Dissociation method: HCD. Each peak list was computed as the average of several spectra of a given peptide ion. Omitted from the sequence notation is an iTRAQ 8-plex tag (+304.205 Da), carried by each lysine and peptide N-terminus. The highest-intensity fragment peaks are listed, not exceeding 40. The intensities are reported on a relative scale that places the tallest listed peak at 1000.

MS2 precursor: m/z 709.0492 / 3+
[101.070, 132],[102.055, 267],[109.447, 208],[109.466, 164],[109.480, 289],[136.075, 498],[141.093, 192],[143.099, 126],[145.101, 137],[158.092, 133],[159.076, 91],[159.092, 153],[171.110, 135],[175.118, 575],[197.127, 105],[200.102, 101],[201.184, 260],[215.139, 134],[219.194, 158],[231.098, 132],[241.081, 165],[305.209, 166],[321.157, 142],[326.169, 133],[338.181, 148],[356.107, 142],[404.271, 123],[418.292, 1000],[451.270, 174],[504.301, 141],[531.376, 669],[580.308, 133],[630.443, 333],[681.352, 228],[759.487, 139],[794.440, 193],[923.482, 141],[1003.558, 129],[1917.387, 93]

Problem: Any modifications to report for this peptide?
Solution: None.

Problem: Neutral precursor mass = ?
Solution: A neutral mass of 2124.126 Da follows from (m/z − 1.00728) × 3.

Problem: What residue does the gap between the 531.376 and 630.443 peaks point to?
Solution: The interval measures 99.067 and matches valine (V), residue mass 99.068.

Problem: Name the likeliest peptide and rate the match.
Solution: ILVEEDAQELTELYR
Confidence: 0.99
Could also be: -

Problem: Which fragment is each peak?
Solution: 101.070 -> Imm-Q | 102.055 -> Imm-E | 136.075 -> Imm-Y | 158.092 -> y1-NH3 | 175.118 -> y1 | 197.127 -> internal LT-H2O | 200.102 -> internal AQ | 215.139 -> internal LT | 231.098 -> internal TE | 305.209 -> tag ion | 321.157 -> y2-NH3 | 338.181 -> y2 | 418.292 -> b1 | 451.270 -> y3 | 531.376 -> b2 | 580.308 -> y4 | 630.443 -> b3 | 681.352 -> y5 | 759.487 -> b4 | 794.440 -> y6 | 923.482 -> y7 | 1003.558 -> b6

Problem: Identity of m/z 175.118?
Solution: The peak at m/z 175.118 belongs to y1, i.e. the last residue (R), charge 1+.

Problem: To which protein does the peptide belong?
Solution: Protein IN CHLOROPLAST ATPASE BIOGENESIS, chloroplastic (PAB, Q94JY0), residues 123 to 137.